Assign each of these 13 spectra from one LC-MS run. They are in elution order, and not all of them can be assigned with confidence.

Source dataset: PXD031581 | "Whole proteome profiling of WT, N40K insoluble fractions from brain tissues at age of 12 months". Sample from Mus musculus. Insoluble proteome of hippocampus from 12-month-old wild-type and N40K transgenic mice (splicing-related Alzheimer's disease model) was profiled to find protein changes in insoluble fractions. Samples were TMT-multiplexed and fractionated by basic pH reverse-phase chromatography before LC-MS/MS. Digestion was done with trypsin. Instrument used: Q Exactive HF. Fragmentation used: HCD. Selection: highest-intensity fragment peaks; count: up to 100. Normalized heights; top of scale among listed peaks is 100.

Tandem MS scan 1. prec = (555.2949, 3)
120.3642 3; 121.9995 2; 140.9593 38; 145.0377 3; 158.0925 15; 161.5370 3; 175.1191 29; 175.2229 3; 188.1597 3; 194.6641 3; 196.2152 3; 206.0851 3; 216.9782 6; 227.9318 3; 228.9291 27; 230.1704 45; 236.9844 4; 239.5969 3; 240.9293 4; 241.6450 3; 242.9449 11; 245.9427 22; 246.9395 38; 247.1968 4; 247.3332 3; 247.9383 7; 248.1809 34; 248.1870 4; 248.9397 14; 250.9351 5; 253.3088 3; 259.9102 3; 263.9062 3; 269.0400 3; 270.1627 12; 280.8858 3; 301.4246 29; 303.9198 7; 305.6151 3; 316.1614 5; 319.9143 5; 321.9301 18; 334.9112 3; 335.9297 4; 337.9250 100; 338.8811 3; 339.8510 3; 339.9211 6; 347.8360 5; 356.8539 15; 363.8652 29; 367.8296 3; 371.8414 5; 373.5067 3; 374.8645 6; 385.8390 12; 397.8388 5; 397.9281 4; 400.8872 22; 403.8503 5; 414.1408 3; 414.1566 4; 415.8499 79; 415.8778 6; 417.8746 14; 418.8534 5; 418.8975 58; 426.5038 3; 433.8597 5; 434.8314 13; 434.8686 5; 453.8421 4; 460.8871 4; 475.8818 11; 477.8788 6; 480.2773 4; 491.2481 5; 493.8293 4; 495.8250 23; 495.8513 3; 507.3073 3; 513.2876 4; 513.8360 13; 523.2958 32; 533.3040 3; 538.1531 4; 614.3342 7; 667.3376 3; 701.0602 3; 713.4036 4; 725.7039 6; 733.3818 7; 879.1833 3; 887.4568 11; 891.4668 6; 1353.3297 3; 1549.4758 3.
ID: unidentified

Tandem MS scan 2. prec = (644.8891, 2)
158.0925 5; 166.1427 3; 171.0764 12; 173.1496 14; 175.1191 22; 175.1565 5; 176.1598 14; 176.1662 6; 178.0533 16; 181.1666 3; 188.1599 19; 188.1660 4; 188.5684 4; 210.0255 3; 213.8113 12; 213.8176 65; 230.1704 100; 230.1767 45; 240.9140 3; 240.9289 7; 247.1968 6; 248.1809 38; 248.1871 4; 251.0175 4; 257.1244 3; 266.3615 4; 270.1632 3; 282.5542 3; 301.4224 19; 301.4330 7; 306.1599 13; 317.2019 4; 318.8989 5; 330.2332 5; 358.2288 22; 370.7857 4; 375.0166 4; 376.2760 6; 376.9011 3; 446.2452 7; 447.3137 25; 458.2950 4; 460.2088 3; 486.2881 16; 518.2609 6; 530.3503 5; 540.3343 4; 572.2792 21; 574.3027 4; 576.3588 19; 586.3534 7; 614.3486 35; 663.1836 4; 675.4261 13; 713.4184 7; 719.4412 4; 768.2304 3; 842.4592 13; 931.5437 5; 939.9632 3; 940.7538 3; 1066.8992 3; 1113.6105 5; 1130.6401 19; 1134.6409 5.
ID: [+229.1629]-QQLNEAK[+229.1629]
Probability correct: 0.70
Peak assignments:
230.17	intact tag
447.31	y2
358.23	b1
576.36	y3
486.29	b2
842.46	b5
713.42	b4
376.28	y1
330.23	a1
931.54	y6
458.30	a2

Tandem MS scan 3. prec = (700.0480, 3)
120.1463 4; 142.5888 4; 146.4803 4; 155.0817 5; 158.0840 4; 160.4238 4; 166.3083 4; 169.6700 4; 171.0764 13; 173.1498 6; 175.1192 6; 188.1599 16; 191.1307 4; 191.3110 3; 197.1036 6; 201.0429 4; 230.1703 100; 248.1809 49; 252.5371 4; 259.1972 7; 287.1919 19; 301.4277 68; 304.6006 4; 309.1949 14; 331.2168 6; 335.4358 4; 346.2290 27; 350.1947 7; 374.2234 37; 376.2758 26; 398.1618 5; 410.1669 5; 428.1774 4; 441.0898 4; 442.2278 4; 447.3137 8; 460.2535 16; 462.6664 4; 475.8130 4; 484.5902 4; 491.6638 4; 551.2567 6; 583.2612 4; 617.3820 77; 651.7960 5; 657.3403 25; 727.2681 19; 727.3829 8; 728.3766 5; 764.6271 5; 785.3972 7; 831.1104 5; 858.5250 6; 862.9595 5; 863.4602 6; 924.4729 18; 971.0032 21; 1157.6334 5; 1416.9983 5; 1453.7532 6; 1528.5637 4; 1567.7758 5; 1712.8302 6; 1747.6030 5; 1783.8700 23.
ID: no confident match

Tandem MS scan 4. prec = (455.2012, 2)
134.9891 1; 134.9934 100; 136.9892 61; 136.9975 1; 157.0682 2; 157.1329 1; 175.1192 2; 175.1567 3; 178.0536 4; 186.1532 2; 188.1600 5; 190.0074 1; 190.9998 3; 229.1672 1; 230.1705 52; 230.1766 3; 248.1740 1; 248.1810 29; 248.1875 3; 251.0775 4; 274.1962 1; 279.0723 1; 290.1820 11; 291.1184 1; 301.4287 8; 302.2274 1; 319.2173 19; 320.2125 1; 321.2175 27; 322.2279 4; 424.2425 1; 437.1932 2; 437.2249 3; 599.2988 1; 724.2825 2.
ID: none found

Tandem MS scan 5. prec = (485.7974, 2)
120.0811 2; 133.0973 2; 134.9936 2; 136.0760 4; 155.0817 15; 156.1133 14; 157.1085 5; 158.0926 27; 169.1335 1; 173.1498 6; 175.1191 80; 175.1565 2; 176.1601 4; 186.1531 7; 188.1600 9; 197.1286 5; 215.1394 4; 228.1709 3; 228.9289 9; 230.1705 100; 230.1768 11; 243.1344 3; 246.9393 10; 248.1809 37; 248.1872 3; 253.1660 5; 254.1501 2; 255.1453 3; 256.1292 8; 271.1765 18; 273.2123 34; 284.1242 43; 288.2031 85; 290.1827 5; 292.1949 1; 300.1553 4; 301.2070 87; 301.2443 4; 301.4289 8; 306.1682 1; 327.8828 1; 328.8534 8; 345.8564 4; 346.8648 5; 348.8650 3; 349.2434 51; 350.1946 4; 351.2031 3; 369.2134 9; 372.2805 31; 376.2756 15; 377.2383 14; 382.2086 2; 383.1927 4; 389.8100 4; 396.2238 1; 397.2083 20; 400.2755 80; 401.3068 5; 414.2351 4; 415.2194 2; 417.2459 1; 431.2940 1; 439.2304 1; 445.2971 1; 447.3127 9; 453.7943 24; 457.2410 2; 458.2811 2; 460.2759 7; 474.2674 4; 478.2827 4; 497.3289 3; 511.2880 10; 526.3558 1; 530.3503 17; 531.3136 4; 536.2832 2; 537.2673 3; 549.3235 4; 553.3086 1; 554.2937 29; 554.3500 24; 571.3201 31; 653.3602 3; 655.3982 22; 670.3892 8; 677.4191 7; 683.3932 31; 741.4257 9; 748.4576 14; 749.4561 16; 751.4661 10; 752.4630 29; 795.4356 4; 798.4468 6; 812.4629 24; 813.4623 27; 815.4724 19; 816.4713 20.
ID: [+229.1629]-AVPGELR
Probability correct: 0.80
Runners-up: [+229.1629]-AVPGEIR, probability 0.10
The sequence fits with Ile and with Leu.
Peak assignments, taking the likeliest candidate:
230.17	intact tag
301.21	b1
288.20	y2
400.28	b2
175.12	y1
284.12	int(PGE)
273.21	a1
571.32	y5
683.39	b5
372.28	a2
554.29	y5-NH3
158.09	y1-NH3
554.35	b4
655.40	a5
397.21	int(PGEL)
271.18	y2-NH3
155.08	int(PG)
670.39	y6
197.13	int(VP)
157.11	y1-H2O
383.19	int(VPGE)
215.14	int(EL-CO)
474.27	y4
300.16	int(GEL)
497.33	b3
243.13	int(EL)
653.36	y6-NH3
254.15	int(VPG)
457.24	y4-NH3
553.31	y5-H2O
417.25	y3
169.13	int(VP-CO)
526.36	a4

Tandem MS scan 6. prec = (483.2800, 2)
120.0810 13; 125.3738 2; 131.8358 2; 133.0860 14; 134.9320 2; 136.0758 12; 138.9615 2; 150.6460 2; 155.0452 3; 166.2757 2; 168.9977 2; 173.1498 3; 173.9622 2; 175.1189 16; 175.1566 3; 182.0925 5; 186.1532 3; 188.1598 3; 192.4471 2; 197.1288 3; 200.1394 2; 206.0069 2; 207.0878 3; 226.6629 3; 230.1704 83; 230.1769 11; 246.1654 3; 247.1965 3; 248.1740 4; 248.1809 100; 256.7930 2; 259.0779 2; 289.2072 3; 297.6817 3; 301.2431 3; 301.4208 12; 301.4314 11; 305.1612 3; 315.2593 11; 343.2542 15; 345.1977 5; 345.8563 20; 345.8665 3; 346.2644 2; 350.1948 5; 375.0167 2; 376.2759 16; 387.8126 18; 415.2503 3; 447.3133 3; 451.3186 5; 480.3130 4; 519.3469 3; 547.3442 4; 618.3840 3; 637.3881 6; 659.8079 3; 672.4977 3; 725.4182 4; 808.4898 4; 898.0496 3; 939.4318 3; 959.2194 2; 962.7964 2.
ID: no reliable match

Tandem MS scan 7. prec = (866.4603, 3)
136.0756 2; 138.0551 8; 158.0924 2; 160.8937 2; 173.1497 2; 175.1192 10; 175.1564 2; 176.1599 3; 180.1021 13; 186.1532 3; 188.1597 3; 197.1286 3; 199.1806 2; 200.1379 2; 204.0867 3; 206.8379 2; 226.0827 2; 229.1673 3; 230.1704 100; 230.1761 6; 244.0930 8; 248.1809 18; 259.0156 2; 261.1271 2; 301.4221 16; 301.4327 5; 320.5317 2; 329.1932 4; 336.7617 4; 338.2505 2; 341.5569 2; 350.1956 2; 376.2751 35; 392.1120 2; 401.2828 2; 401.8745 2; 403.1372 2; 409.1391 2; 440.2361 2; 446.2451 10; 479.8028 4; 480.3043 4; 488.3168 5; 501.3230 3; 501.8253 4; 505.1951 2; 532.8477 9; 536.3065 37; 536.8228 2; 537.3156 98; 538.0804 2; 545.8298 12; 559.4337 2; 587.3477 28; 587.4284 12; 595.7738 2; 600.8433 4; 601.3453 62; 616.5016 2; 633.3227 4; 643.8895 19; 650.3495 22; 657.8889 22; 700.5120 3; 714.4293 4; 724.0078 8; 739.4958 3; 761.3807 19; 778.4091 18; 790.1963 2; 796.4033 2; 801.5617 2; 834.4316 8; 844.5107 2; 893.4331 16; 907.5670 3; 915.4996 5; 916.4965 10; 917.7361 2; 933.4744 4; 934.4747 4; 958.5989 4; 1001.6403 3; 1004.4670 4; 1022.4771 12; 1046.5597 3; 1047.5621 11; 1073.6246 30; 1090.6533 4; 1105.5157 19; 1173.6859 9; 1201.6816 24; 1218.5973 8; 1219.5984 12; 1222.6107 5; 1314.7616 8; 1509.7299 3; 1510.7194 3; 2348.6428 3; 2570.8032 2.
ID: no peptide assigned
Some peaks fit a peptide that may have been co-isolated: [+229.1629]-K[+229.1629]LEEDQIIM[+15.9949]EDQNC[+57.0215]K[+229.1629]/3 at m/z 866.13, with y1 376.28, y2 536.31, y3 650.35, b2 700.51, y4 778.41, y5 893.43, b4 958.60, y6 1022.48, b5 1073.62, b6 1201.68, b7 1314.76

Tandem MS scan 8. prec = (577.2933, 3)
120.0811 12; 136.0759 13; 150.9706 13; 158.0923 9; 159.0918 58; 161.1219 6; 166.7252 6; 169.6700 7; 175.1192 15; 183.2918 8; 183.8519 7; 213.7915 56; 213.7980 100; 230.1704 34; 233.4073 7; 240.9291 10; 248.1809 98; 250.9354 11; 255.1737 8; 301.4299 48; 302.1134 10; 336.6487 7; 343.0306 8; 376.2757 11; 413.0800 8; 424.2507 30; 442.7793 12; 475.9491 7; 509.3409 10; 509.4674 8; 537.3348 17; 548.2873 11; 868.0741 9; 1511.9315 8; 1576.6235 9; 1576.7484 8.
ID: not identified

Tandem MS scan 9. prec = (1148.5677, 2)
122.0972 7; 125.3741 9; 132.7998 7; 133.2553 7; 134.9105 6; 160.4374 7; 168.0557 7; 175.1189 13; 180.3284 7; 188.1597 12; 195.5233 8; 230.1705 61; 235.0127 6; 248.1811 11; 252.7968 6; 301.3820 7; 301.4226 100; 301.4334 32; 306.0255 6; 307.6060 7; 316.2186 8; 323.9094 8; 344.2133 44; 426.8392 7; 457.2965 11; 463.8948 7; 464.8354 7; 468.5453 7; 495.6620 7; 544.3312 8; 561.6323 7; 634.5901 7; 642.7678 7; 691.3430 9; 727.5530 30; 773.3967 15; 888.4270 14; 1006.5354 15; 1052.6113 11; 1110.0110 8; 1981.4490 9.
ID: [+229.1629]-NLSNDDSVTDSQMLTAISR
Probability correct: 0.90
Peak assignments:
230.17	intact tag
344.21	b1
1006.54	y9
773.40	b5
888.43	b6
175.12	y1
457.30	b2
544.33	b3
316.22	a1

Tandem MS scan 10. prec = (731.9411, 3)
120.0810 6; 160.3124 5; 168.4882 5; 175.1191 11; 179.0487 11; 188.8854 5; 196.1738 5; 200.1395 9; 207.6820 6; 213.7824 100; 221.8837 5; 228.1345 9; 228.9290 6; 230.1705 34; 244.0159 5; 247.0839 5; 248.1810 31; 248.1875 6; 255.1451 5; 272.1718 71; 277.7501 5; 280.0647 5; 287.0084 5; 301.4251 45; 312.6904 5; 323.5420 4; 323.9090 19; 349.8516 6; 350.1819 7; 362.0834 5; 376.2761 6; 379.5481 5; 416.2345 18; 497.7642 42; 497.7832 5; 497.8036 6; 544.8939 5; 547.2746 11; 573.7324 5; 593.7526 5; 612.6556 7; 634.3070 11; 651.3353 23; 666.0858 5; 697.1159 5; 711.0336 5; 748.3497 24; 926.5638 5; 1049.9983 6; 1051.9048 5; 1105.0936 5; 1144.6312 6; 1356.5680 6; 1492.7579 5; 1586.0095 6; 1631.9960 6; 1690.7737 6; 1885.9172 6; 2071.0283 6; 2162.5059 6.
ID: no confident match

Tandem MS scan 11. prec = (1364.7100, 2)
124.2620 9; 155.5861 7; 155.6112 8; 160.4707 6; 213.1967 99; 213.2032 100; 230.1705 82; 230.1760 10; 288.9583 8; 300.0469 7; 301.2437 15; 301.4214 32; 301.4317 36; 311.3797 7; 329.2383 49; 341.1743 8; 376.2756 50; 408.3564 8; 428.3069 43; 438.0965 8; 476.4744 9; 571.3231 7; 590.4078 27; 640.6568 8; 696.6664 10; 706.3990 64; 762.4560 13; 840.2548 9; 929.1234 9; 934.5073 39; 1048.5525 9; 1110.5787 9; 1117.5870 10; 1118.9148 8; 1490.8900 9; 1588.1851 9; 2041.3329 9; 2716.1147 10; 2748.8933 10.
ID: [+229.1629]-VVYDLDNPTYTTPEEGDTLK[+229.1629]
Probability correct: 0.90
Peak assignments:
230.17	intact tag
706.40	b4
376.28	y1
329.24	b1
428.31	b2
934.51	b6
590.41	y3
301.24	a1
762.46	y5
1117.59	y8
1048.55	b7

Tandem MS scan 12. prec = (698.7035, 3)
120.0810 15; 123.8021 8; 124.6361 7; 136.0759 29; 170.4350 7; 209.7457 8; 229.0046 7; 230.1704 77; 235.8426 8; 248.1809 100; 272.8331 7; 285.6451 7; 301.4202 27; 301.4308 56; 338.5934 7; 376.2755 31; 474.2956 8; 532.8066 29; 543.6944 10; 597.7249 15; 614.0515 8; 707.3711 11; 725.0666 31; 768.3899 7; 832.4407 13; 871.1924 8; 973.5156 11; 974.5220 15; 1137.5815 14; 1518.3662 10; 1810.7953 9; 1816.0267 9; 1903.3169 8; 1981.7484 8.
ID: unassigned

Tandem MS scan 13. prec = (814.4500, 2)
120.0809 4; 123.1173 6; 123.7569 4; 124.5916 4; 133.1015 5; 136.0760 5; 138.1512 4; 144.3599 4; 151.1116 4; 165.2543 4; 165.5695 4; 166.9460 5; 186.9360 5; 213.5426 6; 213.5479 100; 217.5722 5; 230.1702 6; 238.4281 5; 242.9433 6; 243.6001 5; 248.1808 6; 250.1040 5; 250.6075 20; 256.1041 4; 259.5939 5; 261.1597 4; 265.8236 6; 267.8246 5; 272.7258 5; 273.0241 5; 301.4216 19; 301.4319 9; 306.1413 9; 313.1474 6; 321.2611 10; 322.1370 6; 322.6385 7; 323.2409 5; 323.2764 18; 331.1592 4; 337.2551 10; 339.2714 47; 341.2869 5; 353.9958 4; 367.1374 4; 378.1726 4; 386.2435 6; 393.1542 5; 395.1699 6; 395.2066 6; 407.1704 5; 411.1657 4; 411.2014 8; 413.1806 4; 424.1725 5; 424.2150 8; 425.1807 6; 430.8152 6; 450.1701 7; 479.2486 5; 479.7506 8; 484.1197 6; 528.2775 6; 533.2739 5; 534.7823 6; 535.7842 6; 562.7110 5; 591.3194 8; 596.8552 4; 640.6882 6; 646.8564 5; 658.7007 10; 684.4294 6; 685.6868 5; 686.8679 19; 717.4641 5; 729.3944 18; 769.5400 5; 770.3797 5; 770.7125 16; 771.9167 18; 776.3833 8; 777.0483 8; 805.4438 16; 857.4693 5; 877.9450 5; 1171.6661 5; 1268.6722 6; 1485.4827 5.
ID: unknown